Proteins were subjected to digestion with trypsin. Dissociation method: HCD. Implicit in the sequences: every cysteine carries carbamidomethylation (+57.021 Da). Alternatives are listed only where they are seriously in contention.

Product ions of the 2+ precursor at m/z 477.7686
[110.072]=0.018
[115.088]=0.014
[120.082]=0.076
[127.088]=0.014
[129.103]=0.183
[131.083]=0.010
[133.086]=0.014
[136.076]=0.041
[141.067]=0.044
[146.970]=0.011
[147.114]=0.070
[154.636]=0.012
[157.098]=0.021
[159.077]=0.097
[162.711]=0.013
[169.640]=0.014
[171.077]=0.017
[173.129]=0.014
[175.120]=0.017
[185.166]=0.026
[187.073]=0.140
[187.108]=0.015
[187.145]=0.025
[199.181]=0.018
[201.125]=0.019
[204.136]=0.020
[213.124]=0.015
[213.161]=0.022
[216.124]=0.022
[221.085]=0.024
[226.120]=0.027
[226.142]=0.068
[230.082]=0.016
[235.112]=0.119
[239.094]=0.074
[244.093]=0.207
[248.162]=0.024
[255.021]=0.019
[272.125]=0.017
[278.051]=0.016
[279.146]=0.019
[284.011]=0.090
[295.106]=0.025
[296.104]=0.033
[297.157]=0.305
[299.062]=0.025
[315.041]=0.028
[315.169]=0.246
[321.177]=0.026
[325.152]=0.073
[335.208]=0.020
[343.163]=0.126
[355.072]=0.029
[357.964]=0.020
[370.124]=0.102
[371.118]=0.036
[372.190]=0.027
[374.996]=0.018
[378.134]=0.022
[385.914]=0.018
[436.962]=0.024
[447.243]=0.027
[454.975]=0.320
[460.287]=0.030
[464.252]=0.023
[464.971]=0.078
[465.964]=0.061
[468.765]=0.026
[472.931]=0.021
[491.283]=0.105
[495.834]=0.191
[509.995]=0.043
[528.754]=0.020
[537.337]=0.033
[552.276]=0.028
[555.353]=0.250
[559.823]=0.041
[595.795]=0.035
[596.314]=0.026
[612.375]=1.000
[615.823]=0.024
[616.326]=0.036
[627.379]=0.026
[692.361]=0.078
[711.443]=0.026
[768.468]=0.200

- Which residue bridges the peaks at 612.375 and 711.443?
  A difference of 99.068 is observed; it matches valine (V), residue mass 99.068.

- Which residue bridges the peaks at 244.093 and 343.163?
  The match is valine (V): gap 99.070, residue mass 99.068.

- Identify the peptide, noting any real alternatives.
  ADGVGPPLTK
Estimated probability: 0.99
Other candidates: n/a

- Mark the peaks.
  y1-H2O at 129.10 | y1 at 147.11 | a2 at 159.08 | b2 at 187.07 | b3 at 244.09 | y2 at 248.16 | DGV internal at 272.13 | a4 at 315.17 | b4-H2O at 325.15 | b4 at 343.16 | p-H2O++ at 468.77 | y5 at 555.35 | y6 at 612.38 | y7 at 711.44 | y8 at 768.47

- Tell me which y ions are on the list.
  y1, y2, y5, y6, y7 and y8.

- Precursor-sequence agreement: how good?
  Computed m/z 477.7664, giving +4.7 ppm error.

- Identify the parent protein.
  Glutathione S-transferase C-terminal domain-containing protein (GSTCD, Q8NEC7), residues 205 to 214.